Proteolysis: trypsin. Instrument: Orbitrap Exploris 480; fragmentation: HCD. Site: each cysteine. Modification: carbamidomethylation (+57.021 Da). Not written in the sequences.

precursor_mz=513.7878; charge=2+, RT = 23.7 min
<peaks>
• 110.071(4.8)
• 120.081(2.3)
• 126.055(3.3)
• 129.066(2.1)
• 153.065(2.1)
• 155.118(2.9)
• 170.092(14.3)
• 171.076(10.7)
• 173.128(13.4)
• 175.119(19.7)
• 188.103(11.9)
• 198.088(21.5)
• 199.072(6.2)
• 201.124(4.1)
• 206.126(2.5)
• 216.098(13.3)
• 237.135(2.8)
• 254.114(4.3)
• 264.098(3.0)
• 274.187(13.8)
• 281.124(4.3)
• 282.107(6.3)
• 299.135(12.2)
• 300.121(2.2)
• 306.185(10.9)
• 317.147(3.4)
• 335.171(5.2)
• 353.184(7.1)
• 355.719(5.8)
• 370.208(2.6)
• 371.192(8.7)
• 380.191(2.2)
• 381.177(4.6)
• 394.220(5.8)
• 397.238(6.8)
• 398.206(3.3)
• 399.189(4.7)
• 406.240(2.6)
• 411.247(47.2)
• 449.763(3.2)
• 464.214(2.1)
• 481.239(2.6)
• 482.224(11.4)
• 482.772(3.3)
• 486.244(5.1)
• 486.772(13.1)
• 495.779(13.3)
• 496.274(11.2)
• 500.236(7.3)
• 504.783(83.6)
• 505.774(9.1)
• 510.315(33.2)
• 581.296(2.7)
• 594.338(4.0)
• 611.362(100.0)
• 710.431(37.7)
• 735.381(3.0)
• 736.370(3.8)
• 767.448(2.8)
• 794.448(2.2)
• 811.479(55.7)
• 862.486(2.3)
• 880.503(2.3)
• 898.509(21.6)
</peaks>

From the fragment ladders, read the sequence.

The uncharged mass of the precursor at m/z 513.7878 (2+) is 1025.561 Da.

y ladder as read from the C-terminus, with water plus a proton (19.018) as the base:
y1 175.119: +156.101 = R
y2 274.187: +99.068 = V
y3 411.247: +137.060 = H
y4 510.315: +99.068 = V
y5 611.362: +101.047 = T
y6 710.431: +99.069 = V
y7 811.479: +101.048 = T
y8 898.509: +87.030 = S
Final y -> MH+: 128.06 = Q

From a start of one proton (1.007), the b ions read from the N-terminal end:
b2 216.098: +215.091 = possibly N + T, or Q + S
b3 317.147: +101.049 = T

QSTVTVHVR matches; calculated mass 1025.562 Da.

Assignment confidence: 99%
Annotated peaks: 110.07 H immonium; 173.13 int(TV-CO); 175.12 y1; 188.10 a2; 198.09 b2-H2O; 199.07 b2-NH3; 201.12 int(TV); 216.10 b2; 237.14 int(VH); 274.19 y2; 299.14 b3-H2O; 300.12 b3-NH3; 306.19 y5++; 317.15 b3; 355.72 y6++; 394.22 y3-NH3; 397.24 y7-H2O++; 398.21 b4-H2O; 399.19 b4-NH3; 406.24 y7++; 411.25 y3; 449.76 y8++; 500.24 b5-NH3; 504.78 parent-H2O++; 510.32 y4; 594.34 y5-NH3; 611.36 y5; 710.43 y6; 735.38 b7-H2O; 794.45 y7-NH3; 811.48 y7; 880.50 y8-H2O; 898.51 y8